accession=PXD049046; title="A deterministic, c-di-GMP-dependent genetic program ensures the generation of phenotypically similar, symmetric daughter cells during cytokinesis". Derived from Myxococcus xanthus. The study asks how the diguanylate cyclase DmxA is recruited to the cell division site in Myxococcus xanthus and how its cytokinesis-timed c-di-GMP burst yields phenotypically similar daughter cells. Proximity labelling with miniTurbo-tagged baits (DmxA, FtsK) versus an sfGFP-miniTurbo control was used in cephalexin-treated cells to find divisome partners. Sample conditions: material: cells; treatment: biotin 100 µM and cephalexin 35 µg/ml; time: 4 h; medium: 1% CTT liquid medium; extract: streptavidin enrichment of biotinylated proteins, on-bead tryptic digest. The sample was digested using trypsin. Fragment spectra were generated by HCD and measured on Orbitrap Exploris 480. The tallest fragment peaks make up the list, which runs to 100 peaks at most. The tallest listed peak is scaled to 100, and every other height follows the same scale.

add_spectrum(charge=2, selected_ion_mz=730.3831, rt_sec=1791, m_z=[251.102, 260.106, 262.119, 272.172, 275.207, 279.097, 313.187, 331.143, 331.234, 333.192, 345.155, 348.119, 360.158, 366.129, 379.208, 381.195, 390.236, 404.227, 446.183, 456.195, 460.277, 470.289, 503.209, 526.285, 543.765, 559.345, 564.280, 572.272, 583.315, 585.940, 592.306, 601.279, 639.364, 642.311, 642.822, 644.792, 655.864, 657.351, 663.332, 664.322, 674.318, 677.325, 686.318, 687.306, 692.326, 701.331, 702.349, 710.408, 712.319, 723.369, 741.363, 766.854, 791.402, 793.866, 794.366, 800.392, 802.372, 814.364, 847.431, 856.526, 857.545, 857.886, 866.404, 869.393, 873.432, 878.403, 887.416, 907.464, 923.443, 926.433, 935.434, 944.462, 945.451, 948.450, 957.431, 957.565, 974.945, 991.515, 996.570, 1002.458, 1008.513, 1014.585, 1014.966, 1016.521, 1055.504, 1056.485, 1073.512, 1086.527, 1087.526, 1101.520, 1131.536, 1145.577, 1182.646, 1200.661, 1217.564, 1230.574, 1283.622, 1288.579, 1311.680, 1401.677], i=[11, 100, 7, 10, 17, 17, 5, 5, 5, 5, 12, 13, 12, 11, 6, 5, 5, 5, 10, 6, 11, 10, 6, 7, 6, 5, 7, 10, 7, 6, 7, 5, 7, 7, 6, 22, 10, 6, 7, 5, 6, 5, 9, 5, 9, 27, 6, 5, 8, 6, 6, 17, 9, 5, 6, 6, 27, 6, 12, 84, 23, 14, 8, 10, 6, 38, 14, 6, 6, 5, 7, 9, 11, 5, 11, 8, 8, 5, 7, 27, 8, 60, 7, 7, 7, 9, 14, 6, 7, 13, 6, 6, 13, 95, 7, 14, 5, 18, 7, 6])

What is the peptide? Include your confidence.
MQWGTPSLVELAK [very high]

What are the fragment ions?
ion	m/z
b2	260.106
y11	1200.661
y10	1014.585
y11-H2O	1182.646
internal WGT	345.155
y4	460.277
b3	446.183
y12-H2O++	655.864
y9	957.565
y10-H2O	996.570
internal PSLVE	526.285
b4	503.209
y5	559.345
y3	331.234

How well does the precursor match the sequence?
With a calculated m/z of 730.3843, the error comes to -1.7 ppm.